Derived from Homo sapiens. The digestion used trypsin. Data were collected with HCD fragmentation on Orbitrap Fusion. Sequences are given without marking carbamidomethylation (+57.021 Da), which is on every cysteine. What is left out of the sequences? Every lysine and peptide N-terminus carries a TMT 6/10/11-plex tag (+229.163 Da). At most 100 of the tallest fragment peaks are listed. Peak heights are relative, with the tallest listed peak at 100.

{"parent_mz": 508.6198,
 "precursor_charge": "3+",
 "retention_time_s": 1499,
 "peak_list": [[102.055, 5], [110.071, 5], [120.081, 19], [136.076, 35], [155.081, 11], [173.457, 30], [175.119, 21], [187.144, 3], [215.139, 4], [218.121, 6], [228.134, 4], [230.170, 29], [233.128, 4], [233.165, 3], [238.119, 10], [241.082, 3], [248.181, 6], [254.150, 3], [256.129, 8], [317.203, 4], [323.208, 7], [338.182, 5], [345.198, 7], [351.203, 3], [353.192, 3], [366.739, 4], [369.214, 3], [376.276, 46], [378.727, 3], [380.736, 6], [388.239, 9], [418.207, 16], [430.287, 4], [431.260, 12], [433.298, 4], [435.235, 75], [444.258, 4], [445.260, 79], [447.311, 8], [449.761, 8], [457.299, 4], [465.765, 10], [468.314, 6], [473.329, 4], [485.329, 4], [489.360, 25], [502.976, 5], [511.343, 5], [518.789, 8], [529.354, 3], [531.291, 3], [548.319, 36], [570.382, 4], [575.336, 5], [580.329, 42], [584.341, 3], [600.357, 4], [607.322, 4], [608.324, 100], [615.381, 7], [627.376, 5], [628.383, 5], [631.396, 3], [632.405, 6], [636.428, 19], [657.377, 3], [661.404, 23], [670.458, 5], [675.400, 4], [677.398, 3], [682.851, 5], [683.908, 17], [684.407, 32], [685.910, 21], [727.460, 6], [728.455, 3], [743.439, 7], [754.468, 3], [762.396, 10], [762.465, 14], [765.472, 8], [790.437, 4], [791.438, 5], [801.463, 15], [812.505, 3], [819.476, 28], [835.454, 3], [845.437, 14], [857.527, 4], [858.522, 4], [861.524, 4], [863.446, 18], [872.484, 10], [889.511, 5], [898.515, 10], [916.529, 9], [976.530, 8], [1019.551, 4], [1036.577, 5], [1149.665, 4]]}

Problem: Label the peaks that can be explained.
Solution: 136.076 = imm(Y); 155.081 = int. PG; 175.119 = y1; 187.144 = int. TL-28; 215.139 = int. TL; 218.121 = y3^2; 230.170 = intact tag; 238.119 = int. PGT-18; 256.129 = int. PGT; 317.203 = b1; 338.182 = y2; 369.214 = int. PGTL; 388.239 = b2; 418.207 = y3-17; 435.235 = y3; 445.260 = b3; 449.761 = y8-18^2; 531.291 = y4-17; 548.319 = y4; 580.329 = a4; 608.324 = b4; 661.404 = y5; 762.396 = b6; 801.463 = y7-18; 819.476 = y7; 835.454 = a7; 845.437 = b7-18; 863.446 = b7; 898.515 = y8-18; 916.529 = y8; 976.530 = b8

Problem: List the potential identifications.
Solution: SAGYPGTLIPYR
Probability: 99%
Likely also present: RVFQEFIK/3 at m/z 508.98, with 376.276 = y1; 489.360 = y2; 632.405 = b3; 636.428 = y3; 765.472 = y4; 889.511 = b5; 1036.577 = b6; 1149.665 = b7